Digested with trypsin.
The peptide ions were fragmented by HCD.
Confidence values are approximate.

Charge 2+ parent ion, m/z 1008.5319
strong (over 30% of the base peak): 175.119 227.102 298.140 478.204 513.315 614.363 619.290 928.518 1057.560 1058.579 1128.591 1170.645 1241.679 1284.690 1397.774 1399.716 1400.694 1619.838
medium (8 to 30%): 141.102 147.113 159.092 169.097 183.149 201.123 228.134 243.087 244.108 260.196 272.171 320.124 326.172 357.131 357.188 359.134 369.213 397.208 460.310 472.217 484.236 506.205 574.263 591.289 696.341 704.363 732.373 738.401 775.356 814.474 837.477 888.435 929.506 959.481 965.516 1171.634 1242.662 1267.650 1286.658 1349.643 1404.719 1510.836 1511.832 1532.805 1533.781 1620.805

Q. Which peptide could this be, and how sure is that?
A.
* FDGWLINIENSLTPAAVR, 99%

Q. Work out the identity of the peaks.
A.
m/z 1284.690: y12
m/z 1057.560: y10
m/z 513.315: y5
m/z 1397.774: y13
m/z 1170.645: y11
m/z 619.290: b5
m/z 928.518: y9
m/z 614.363: y6
m/z 175.119: y1
m/z 359.134: internal DGW
m/z 472.217: internal DGWL
m/z 159.092: W immonium
m/z 591.289: a5
m/z 1511.832: y14 M+1
m/z 506.205: b4
m/z 1510.836: y14
m/z 1267.650: y12-NH3
m/z 320.124: b3
m/z 814.474: y8
m/z 732.373: b6
m/z 959.481: b8

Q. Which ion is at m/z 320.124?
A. m/z 320.124 is labelled b3, which refers to the first 3 residues (FDG), charge 1+.

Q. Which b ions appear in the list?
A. b3, b4, b5, b6 and b8.

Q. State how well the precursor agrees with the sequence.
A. The calculated m/z is 1008.5311, so the error is +0.8 ppm.